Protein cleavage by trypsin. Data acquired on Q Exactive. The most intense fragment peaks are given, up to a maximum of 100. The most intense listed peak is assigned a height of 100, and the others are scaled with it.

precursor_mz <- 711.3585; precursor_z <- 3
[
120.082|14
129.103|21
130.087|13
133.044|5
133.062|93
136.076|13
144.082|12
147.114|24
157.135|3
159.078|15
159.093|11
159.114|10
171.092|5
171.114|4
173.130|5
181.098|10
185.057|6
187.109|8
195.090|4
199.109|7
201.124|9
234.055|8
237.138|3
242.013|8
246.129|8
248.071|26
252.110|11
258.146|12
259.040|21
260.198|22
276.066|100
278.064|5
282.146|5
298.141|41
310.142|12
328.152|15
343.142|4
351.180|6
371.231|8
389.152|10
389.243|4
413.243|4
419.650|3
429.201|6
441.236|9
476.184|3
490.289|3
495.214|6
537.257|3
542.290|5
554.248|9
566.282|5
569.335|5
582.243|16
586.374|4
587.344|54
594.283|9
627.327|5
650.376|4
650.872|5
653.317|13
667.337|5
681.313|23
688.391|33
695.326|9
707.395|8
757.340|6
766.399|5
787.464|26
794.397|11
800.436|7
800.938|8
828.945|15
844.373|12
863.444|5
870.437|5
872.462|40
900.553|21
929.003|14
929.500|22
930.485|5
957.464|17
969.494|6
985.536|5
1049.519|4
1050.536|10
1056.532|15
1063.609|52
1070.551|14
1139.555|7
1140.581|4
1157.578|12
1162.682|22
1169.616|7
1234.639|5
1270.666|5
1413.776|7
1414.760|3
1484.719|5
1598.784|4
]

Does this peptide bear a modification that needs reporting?
Yes. The peptide carries the following: carbamidomethylation on C2.

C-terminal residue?
Lysine (K).

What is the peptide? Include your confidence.
DC(cam)LSGWGGHVYIVTPTEIK, near certain, 99%

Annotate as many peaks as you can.
y1-H2O = 129.103; y1-NH3 = 130.087; imm C(cam) = 133.044; imm Y = 136.076; y1 = 147.114; imm W = 159.093; TP-CO internal = 171.114; LS-CO internal = 173.130; TP-H2O internal = 181.098; GH internal = 195.090; TP internal = 199.109; LS internal = 201.124; y4-NH3²⁺ = 237.138; a2 = 248.071; GGH internal = 252.110; LSG internal = 258.146; y2 = 260.198; b2 = 276.066; PTE-H2O internal = 310.142; PTE internal = 328.152; GGHV internal = 351.180; y3-H2O = 371.231; b3 = 389.152; y3 = 389.243; TPTE internal = 429.201; PTEI internal = 441.236; b4 = 476.184; y4 = 490.289; y5-H2O = 569.335; y5 = 587.344; y11²⁺ = 650.376; y11²⁺+i = 650.872; y6 = 688.391; y13²⁺ = 707.395; y7 = 787.464; y14²⁺ = 800.436; y14²⁺+i = 800.938; y15²⁺ = 828.945; y16²⁺ = 872.462; y8 = 900.553; y17²⁺ = 929.003; y17²⁺+i = 929.500; y9 = 1063.609; y10 = 1162.682; y13 = 1413.776

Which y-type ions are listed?
y1, y2, y3, y4, y5, y6, y7, y8, y9, y10, y11, y13, y14, y15, y16 and y17.

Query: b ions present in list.
b2, b3 and b4.

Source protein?
Proteasome subunit beta type-3-A (PBC1, Q9XI05), residues 177 to 195; number of other genes with the same peptide: 1.